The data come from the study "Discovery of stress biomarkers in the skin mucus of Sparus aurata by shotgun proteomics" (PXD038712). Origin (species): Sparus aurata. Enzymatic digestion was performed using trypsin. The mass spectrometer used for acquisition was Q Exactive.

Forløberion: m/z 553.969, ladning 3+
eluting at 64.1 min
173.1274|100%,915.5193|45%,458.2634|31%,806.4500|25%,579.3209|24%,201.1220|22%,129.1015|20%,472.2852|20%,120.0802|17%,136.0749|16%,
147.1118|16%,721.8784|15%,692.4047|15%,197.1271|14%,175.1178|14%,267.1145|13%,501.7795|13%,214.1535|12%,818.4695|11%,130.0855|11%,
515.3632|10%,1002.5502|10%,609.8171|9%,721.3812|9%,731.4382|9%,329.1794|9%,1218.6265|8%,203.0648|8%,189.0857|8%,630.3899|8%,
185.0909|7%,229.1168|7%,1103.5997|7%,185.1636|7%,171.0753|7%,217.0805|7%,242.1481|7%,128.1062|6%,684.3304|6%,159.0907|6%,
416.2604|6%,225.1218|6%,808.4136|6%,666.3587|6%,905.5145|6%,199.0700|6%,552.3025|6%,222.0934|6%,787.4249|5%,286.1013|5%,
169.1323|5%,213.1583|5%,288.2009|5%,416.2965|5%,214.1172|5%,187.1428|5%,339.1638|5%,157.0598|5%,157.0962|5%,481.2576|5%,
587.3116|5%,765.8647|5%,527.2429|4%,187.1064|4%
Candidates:
1. SIQLDTSPSTDVLRK: confident, 99%
Modifications: none
Calculated monoisotopic mass: 1658.8839 Da
Matched intensity: 62%
Cleavages seen: 12 of 14
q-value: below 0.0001
Source protein: Proteasome assembly chaperone 1 (psmg1, A0A671TTW9)
Location: 252-266
Protein's organism: Sparus aurata
Neutral mass: 1658.885 Da
Peak identities: [(129.1015, "y(1)-H2O"), (130.0855, "y(1)-NH3"), (147.1118, "y(1)"), (157.0962, "internal SP-CO"), (171.0753, "internal TS-H2O"), (173.1274, "a(2)"), (185.0909, "internal SP"), (185.1636, "internal VL-CO"), (189.0857, "internal TS"), (199.0700, "internal DT-H2O"), (201.1220, "b(2)"), (213.1583, "internal VL"), (214.1535, "internal IQ-CO"), (217.0805, "internal DT"), (229.1168, "internal LD"), (242.1481, "internal IQ"), (329.1794, "b(3)"), (416.2965, "y(3)"), (458.2634, "y(8)²⁺"), (501.7795, "y(9)²⁺"), (515.3632, "y(4)"), (552.3025, "y(10)²⁺"), (609.8171, "y(11)²⁺"), (630.3899, "y(5)"), (666.3587, "y(12)²⁺"), (721.3812, "y(13)-H2O²⁺"), (721.8784, "y(13)-NH3²⁺"), (731.4382, "y(6)"), (818.4695, "y(7)"), (915.5193, "y(8)"), (1002.5502, "y(9)"), (1103.5997, "y(10)"), (1218.6265, "y(11)")]